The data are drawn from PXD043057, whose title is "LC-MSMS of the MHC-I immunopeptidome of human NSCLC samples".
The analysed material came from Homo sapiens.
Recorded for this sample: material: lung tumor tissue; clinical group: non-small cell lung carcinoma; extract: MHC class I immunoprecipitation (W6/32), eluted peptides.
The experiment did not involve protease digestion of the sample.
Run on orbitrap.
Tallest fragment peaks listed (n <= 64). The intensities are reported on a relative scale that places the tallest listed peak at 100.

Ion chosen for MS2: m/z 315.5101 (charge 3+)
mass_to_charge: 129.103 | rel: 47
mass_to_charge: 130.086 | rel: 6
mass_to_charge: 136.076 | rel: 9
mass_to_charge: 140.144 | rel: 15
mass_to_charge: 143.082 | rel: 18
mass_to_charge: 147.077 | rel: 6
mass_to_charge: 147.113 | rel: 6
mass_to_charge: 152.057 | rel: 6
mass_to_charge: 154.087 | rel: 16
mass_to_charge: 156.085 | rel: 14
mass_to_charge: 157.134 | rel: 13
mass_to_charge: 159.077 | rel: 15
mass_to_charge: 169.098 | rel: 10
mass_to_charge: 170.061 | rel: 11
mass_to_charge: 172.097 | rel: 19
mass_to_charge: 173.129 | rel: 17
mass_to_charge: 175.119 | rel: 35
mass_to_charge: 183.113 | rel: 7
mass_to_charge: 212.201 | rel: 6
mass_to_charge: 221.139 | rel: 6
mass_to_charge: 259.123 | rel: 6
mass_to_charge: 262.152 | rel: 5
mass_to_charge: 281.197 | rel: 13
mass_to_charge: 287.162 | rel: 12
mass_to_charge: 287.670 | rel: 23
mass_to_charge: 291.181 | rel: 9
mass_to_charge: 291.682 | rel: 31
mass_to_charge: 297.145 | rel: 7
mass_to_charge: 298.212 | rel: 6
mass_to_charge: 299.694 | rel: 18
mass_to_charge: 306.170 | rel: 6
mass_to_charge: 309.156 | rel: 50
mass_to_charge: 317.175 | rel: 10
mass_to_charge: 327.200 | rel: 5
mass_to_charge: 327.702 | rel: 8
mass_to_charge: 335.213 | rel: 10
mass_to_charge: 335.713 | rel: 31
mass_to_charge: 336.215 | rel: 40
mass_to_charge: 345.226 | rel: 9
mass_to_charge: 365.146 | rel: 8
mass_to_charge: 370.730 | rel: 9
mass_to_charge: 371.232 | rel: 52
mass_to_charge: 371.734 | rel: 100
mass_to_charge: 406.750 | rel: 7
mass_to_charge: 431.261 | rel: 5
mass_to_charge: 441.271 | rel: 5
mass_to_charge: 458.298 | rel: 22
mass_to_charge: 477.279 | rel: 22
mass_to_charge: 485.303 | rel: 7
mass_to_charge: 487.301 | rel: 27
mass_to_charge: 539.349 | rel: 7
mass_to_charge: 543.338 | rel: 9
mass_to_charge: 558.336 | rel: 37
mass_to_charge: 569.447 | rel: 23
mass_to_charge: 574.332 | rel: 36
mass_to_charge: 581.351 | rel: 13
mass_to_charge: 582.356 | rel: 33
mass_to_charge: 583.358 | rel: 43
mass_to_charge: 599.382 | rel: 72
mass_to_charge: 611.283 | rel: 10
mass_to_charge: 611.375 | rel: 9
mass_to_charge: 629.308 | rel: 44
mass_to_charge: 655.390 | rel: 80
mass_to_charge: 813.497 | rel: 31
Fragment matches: y1 +R at 175.119 | y2 +S at 262.152 | y4 +SK at 477.279 | y5 +P at 574.332 | y5^2 at 287.670 | a2 at 159.077
Candidates: {"DAAIPSKSR": 0.90}
Bond coverage: 4 of 8
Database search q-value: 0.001
From protein: Chromatin assembly factor 1 subunit A (CHAF1A, Q13111)
Stretches of unproven order: D1-I4, S6-K7